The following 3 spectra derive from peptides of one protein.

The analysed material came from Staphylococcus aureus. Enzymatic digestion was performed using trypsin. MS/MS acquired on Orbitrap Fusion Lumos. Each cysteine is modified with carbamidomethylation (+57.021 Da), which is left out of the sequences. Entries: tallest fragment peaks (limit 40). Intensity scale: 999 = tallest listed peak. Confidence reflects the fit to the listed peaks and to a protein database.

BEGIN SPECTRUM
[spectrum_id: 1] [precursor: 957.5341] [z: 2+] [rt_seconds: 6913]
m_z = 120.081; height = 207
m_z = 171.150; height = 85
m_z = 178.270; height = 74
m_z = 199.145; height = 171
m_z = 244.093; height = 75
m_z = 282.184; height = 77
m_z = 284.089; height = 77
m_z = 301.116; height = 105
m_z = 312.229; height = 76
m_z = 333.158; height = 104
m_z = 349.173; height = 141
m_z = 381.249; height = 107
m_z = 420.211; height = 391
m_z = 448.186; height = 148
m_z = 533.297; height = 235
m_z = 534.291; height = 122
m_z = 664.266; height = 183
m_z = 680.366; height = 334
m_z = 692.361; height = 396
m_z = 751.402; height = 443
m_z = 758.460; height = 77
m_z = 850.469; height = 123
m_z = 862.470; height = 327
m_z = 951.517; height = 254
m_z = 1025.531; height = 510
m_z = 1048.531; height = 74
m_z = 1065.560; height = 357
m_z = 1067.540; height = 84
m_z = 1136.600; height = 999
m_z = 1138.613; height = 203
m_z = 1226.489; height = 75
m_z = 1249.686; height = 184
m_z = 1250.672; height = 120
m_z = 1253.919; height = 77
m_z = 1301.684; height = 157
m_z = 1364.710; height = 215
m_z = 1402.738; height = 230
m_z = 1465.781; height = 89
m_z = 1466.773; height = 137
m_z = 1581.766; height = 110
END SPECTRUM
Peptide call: VVISLTYIYGIGTSTAQK 99%
Assigned peaks:
534.291 y5
692.361 y7
862.470 y9
1025.531 y10
1138.613 y11
1301.684 y12
1402.738 y13
199.145 b2
312.229 b3
381.249 b4-H2O
171.150 a2

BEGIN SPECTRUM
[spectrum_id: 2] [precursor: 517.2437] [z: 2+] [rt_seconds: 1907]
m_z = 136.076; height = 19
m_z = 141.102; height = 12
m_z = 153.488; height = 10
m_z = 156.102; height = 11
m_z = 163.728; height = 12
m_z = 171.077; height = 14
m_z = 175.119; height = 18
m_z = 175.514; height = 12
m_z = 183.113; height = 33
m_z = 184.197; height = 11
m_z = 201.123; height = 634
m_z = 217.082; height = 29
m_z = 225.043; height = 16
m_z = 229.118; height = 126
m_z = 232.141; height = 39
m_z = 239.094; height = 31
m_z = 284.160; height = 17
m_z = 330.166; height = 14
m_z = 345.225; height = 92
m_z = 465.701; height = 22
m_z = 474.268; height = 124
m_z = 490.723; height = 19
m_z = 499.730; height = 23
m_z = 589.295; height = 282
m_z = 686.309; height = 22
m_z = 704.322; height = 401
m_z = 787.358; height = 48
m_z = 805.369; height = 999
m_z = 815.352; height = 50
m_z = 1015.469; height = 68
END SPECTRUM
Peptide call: DLTDDELGR 99%
Assigned peaks:
175.119 y1
232.141 y2
345.225 y3
474.268 y4
589.295 y5
704.322 y6
805.369 y7
229.118 b2
330.166 b3
686.309 y6-H2O
787.358 y7-H2O
201.123 a2
217.082 TD internal

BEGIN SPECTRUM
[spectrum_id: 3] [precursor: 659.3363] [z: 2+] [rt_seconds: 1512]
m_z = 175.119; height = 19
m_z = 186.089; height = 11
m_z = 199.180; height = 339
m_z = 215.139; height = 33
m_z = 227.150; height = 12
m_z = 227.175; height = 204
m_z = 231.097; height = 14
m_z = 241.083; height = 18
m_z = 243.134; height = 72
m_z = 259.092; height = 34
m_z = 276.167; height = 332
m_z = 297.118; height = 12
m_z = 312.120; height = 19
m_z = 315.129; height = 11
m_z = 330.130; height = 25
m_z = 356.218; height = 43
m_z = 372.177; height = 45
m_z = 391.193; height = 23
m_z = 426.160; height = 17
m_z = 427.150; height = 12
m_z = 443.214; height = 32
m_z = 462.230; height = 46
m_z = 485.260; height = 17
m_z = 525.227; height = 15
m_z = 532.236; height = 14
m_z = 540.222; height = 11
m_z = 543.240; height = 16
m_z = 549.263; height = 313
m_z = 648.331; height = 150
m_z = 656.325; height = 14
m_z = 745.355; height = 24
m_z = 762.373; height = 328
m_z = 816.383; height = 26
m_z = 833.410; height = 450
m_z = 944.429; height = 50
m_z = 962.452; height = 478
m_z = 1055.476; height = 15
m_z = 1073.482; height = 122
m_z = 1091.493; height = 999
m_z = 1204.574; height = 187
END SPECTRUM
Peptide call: ILEEANVSADTR 99%
Assigned peaks:
175.119 y1
276.167 y2
391.193 y3
462.230 y4
549.263 y5
648.331 y6
762.373 y7
833.410 y8
962.452 y9
1091.493 y10
1204.574 y11
227.175 b2
356.218 b3
485.260 b4
532.236 y5-NH3
816.383 y8-NH3
1073.482 y10-H2O
199.180 a2
186.089 AN internal
215.139 LE-CO internal
231.097 EE-CO internal
241.083 EE-H2O internal
243.134 LE internal
259.092 EE internal
297.118 EAN-H2O internal
312.120 EEA-H2O internal
315.129 EAN internal
330.130 EEA internal
372.177 LEE internal
443.214 LEEA internal

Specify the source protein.
Small ribosomal subunit protein uS13 (rpsM, P66387).

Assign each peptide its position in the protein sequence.
VVISLTYIYGIGTSTAQK (15-32), ILEEANVSADTR (33-44), DLTDDELGR (47-55).

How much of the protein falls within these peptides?
A total of 39 of 121 residues (32%).